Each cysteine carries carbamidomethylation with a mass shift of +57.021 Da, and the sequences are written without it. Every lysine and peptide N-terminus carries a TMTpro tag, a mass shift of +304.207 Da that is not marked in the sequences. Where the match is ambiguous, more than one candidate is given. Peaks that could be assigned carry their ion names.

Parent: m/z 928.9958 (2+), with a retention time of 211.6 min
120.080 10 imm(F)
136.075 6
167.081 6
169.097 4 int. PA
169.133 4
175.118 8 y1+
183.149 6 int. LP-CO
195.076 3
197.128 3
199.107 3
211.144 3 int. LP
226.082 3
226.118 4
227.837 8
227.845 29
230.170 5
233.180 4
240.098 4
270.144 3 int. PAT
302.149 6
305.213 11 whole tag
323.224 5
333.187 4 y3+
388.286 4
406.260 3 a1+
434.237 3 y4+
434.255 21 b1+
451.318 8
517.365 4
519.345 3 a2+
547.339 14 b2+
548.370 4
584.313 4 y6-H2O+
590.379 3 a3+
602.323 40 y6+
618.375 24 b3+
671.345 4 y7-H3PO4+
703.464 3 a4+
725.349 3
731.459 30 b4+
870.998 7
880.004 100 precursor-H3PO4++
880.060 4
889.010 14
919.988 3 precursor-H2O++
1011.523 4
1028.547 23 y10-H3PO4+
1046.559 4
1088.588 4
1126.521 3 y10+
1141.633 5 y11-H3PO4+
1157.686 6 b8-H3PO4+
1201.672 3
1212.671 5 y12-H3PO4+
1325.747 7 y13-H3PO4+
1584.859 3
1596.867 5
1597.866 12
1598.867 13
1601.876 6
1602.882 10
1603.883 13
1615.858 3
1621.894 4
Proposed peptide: ELALPLFS[Phospho]PATASR, 0.99
Calculated monoisotopic mass: 1855.9770 Da; Error: +0.0 ppm; Intensity explained: 61%; Cleavages seen: 8 of 13; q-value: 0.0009; Order taken from the database: P5-S8, P9-A10, A12-S13

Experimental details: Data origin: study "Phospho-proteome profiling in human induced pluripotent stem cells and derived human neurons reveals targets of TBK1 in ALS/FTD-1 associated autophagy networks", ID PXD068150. Biological source: Homo sapiens. Conditions of this sample: method: TMTpro 18-plex, Orbitrap HCD MS2. The digesting enzyme was trypsin. Fragmentation = HCD.